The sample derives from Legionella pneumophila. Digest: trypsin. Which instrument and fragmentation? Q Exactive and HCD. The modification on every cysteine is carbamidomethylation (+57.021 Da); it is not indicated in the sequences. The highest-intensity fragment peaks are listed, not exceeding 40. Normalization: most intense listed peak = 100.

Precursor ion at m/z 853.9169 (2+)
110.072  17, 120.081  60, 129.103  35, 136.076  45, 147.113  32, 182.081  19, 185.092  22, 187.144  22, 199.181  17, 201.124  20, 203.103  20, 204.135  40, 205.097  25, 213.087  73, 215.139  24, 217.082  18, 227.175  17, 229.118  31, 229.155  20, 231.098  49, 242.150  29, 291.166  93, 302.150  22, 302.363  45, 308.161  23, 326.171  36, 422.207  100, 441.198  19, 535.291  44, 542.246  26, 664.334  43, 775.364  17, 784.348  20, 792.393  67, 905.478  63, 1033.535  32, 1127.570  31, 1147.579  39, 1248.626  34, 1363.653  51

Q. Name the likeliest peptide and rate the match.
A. ETIDTNQIQEIMSGK
Assignment confidence: confident, 99%
Other candidates: -

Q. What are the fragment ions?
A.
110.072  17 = unassigned, 120.081  60 = unassigned, 129.103  35 = y1-H2O, 136.076  45 = unassigned, 147.113  32 = y1, 182.081  19 = unassigned, 185.092  22 = unassigned, 187.144  22 = int(TI-CO), 199.181  17 = unassigned, 201.124  20 = int(ID-CO), 203.103  20 = a2, 204.135  40 = y2, 205.097  25 = unassigned, 213.087  73 = b2-H2O, 215.139  24 = int(TI), 217.082  18 = int(DT), 227.175  17 = unassigned, 229.118  31 = int(ID), 229.155  20 = unassigned, 231.098  49 = b2, 242.150  29 = int(QI), 291.166  93 = y3, 302.150  22 = unassigned, 302.363  45 = unassigned, 308.161  23 = unassigned, 326.171  36 = b3-H2O, 422.207  100 = y4, 441.198  19 = b4-H2O, 535.291  44 = y5, 542.246  26 = b5-H2O, 664.334  43 = y6, 775.364  17 = y7-NH3, 784.348  20 = b7-H2O, 792.393  67 = y7, 905.478  63 = y8, 1033.535  32 = y9, 1127.570  31 = unassigned, 1147.579  39 = y10, 1248.626  34 = y11, 1363.653  51 = y12

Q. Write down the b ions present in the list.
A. b2.

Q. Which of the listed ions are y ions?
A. y1, y2, y3, y4, y5, y6, y7, y8, y9, y10, y11 and y12.